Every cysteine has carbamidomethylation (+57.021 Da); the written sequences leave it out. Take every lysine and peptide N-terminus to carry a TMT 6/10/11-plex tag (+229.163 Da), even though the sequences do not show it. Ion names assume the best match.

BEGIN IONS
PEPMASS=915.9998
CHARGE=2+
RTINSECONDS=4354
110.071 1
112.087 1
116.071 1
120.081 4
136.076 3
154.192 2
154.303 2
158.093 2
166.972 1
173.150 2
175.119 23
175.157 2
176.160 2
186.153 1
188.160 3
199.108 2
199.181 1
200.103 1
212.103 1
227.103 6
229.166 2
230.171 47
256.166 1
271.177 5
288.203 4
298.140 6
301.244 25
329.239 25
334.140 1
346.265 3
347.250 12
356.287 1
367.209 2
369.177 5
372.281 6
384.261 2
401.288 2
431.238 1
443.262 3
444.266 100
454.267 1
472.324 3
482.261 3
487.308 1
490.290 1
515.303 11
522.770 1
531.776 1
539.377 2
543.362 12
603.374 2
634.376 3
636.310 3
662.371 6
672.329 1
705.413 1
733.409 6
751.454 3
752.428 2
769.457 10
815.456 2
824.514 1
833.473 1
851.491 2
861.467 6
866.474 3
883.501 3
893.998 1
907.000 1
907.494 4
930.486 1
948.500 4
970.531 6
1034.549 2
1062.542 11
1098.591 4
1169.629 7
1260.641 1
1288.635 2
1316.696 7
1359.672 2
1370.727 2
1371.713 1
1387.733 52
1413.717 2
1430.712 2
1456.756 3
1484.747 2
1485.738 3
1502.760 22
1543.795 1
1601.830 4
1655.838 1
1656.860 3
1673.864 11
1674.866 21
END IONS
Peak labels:
| m/z | ion |
|---|---|
| 175.12 | y(1) |
| 288.20 | y(2) |
| 401.29 | y(3) |
| 472.32 | y(4) |
| 543.36 | y(5) |
| 769.46 | y(7) |
| 883.50 | y(8) |
| 970.53 | y(9) |
| 1098.59 | y(10) |
| 1169.63 | y(11) |
| 1316.70 | y(12) |
| 1387.73 | y(13) |
| 1502.76 | y(14) |
| 329.24 | b(1) |
| 444.27 | b(2) |
| 515.30 | b(3) |
| 662.37 | b(4) |
| 733.41 | b(5) |
| 861.47 | b(6) |
| 948.50 | b(7) |
| 1062.54 | b(8) |
| 1288.64 | b(10) |
| 1359.67 | b(11) |
| 1430.71 | b(12) |
| 1543.80 | b(13) |
| 158.09 | y(1)-NH3 |
| 271.18 | y(2)-NH3 |
| 384.26 | y(3)-NH3 |
| 751.45 | y(7)-H2O |
| 752.43 | y(7)-NH3 |
| 866.47 | y(8)-NH3 |
| 1484.75 | y(14)-H2O |
| 1485.74 | y(14)-NH3 |
| 930.49 | b(7)-H2O |
| 301.24 | a(1) |
| 487.31 | a(3) |
| 634.38 | a(4) |
| 705.41 | a(5) |
| 833.47 | a(6) |
| 1034.55 | a(8) |
| 1260.64 | a(10) |
| 907.00 | precursor-H2O++ |
| 907.49 | precursor-NH3++ |
| 199.11 | int PE-CO |
| 200.10 | int AQ |
| 212.10 | int NP |
| 227.10 | int PE |
| 256.17 | int AAI |
| 298.14 | int PEA |
| 334.14 | int N[Deamidated]AF |
| 369.18 | int PEAA |
| 482.26 | int PEAAI |
| 112.09 | imm R-NH3 |
| 120.08 | imm F |
| 230.17 | whole tag |
Call: VN[Deamidated]AFAQSNPEAAIIR, probability 0.99
Chemical formula: C78[13C]4H132N21[15N]O25
Share of listed intensity explained: 80%
Protein match: LL-diaminopimelate aminotransferase (dapL, Q31PY6)
Protein's organism: Synechococcus elongatus
Observed mass: 1829.985 Da
Residues the ladder does not order: P9-E10

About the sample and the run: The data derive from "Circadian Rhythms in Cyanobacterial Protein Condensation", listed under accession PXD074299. The analysed material came from Synechococcus elongatus PCC 7942 = FACHB-805. Sample conditions: strain: PCC 7942; time: dawn; extract: soluble supernatant fraction. The proteins underwent trypsin digestion. Note that the data were acquired on Orbitrap Fusion Lumos with HCD fragmentation.